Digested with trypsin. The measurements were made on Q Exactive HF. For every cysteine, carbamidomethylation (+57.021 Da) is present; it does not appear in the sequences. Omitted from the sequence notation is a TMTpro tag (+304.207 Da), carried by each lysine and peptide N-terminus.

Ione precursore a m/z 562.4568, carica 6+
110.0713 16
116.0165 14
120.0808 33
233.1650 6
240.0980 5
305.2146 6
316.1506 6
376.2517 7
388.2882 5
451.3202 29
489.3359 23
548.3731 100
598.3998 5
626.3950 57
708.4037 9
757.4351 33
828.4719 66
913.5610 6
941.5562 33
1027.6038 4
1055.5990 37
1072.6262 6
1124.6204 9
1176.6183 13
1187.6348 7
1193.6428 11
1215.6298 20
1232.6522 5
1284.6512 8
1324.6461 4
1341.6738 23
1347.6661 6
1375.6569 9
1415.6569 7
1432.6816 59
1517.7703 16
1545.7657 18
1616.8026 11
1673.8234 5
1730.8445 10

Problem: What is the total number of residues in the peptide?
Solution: 25 residues in total.

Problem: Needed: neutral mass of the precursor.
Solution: 3368.697 Da, obtained as 6 × (m/z − 1.00728).

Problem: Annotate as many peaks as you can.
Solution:
110.0713 imm H
120.0808 imm F
305.2146 whole tag
316.1506 internal ISD
376.2517 b1
451.3202 y1
489.3359 b2
548.3731 y2
598.3998 a3
626.3950 b3
708.4037 y3
757.4351 b4
828.4719 b5
913.5610 a6
941.5562 b6
1027.6038 a7
1055.5990 b7
1187.6348 a8
1215.6298 b8
1347.6661 a9
1375.6569 b9
1415.6569 b10-NH3
1432.6816 b10
1517.7703 a11
1545.7657 b11
1616.8026 b12
1673.8234 b13
1730.8445 b14

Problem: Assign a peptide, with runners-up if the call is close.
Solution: AIHMALNCCGIAGGVEQFISDICPK
Match probability: 0.99

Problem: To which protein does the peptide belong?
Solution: CD9 antigen (Cd9, P40241), residues 143 to 167; the same sequence is also encoded elsewhere (other genes: 1).

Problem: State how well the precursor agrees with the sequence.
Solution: Computed m/z 562.4573, giving -0.8 ppm error.

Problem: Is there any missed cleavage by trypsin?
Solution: Zero.

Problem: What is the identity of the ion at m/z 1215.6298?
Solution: The signal at m/z 1215.6298 is annotated b8: the first 8 residues (AIHMALNC), charge 1+.